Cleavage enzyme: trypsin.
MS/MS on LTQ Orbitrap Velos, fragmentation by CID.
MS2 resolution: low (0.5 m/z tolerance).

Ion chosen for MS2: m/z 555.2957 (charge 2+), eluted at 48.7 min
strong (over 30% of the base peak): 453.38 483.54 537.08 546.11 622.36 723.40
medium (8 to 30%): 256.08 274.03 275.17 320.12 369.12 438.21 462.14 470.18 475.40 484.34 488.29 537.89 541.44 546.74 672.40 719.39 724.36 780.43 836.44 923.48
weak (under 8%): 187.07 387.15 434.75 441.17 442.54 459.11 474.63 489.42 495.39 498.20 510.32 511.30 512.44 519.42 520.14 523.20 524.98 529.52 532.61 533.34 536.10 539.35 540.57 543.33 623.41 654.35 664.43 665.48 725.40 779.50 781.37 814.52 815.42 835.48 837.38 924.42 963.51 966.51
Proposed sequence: DASLTAIYGAK
Confidence: 99%
Could also be: none found
Chemical formula: C49H80N12O17
Calculated monoisotopic mass: 1108.5764 Da
Error: +0.4 ppm
Intensity explained: 56%
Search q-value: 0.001
Precursor neutral mass: 1108.577 Da
Order not fixed by the main ion series: D1-A2, A6-I7, G9-A10
Matched peaks: 187.07 [b2]; 256.08 [b3-18]; 274.03 [b3]; 275.17 [y3]; 369.12 [b4-18]; 387.15 [b4]; 438.21 [y4]; 453.38 [y9-18^2]; 470.18 [b5-18]; 488.29 [b5]; 489.42 [b5 M+1]; 533.34 [y5-18]; 546.11 [precursor-18^2]; 622.36 [y6]; 623.41 [y6 M+1]; 654.35 [b7-18]; 672.40 [b7]; 723.40 [y7]; 724.36 [y7 M+1]; 835.48 [b8]; 836.44 [y8]; 837.38 [y8 M+1]; 923.48 [y9]; 924.42 [y9 M+1]; 963.51 [b10]